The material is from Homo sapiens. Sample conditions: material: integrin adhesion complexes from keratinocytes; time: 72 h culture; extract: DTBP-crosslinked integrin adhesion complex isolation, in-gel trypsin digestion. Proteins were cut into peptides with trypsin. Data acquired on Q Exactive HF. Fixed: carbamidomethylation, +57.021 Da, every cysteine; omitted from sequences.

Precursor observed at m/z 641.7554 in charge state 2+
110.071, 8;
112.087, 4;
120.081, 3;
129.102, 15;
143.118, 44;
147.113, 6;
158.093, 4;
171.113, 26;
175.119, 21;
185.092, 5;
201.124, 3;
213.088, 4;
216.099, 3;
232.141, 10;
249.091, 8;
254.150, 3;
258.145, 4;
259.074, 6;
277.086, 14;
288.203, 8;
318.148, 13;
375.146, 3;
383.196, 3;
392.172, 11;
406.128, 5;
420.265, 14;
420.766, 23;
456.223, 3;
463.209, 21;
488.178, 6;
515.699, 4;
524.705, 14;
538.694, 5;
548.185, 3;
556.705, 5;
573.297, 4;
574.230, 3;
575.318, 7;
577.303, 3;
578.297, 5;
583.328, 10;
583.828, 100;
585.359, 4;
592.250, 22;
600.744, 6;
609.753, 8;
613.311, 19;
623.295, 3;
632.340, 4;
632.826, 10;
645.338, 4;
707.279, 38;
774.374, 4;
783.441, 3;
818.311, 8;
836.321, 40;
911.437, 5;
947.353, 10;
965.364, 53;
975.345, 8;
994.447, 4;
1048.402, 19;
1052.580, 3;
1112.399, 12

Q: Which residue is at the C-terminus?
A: Residue: arginine (R).

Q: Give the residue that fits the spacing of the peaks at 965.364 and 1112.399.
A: The separation is 147.035, consistent with methionine (M) with oxidation at residue mass 147.035.

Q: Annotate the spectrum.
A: y1 +R = 175.12; y2 +G = 232.14; y3 +C = 392.17; y4 +A = 463.21; y5 +E = 592.25; y6 +D = 707.28; y7 +E = 836.32; y8 +E = 965.36; y9 +M(+15.99) = 1112.40; y9 2+ = 556.71; b2 +GI = 171.11; b3 +M(+15.99) = 318.15; y1-NH3 = 158.09; y3-NH3 = 375.15; y7-H2O = 818.31; y8-H2O = 947.35; y9-CH4SO = 1048.40; y9-CH4SO 2+ = 524.71; y9-NH3 2+ = 548.19; b3-CH4SO = 254.15; b4-CH4SO = 383.20; a2 = 143.12; precursor-CH4SO 2+ = 609.75; int. M(+15.99)E-CO = 249.09; int. M(+15.99)E-H2O = 259.07; int. M(+15.99)E = 277.09; int. M(+15.99)EE = 406.13; immonium R-NH3 = 112.09

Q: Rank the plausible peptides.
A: GIM(+15.99)EEDEACGR
Match confidence: near certain

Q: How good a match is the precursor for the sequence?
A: By calculation the m/z is 641.7556, which means an error of -0.2 ppm.